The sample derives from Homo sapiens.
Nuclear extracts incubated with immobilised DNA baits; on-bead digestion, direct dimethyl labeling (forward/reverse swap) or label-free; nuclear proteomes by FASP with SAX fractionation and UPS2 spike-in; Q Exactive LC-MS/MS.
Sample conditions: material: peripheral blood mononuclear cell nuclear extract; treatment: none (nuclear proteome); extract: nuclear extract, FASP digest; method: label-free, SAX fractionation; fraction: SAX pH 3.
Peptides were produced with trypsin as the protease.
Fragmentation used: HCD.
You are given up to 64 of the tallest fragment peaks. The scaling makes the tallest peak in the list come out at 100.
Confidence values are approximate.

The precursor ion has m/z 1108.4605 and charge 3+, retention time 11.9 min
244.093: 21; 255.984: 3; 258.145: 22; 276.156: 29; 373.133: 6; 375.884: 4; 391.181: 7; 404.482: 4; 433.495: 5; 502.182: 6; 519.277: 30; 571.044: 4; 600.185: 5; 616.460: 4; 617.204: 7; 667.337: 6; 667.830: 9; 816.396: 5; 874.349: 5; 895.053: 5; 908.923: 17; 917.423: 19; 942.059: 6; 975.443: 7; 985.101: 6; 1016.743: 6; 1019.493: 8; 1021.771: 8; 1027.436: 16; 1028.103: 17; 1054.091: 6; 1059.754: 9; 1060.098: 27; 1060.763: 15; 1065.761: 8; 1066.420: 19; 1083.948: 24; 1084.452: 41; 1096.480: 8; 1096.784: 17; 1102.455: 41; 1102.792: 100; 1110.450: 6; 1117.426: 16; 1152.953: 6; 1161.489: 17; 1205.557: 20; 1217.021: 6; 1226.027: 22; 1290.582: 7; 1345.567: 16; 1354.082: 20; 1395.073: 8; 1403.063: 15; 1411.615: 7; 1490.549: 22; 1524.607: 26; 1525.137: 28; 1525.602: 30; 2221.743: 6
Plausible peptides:
1. NEEEDQKEDEEDQNEEKGEAGKEDKDEK - 0.90
Modified residues: none | Elemental formula: C130H203N37O65 | Precursor mass error: -3.6 ppm | Precursor neutral mass: 3322.360 Da | Residues whose order the peaks leave open: N1-E2, Q6-K7, E10-D12, Q13-E16, G18-E19, A20-E23, E27-K28
Peaks accounted for: [(244.093, "b2"), (258.145, "y2-18"), (276.156, "y2"), (373.133, "b3"), (391.181, "y3"), (502.182, "b4"), (519.277, "y4"), (600.185, "b5-17"), (617.204, "b5"), (667.337, "y12^2"), (908.923, "y16-17^2"), (917.423, "y16^2"), (1019.493, "y9"), (1027.436, "y26^3"), (1102.455, "precursor-18^3"), (1102.792, "precursor-17^3"), (1117.426, "b9"), (1152.953, "b19^2"), (1161.489, "y20^2"), (1205.557, "y11"), (1217.021, "y21-18^2"), (1226.027, "y21^2"), (1345.567, "b23^2"), (1354.082, "y23^2"), (1403.063, "b24^2"), (1411.615, "y24^2"), (1490.549, "b12"), (1524.607, "b26^2")]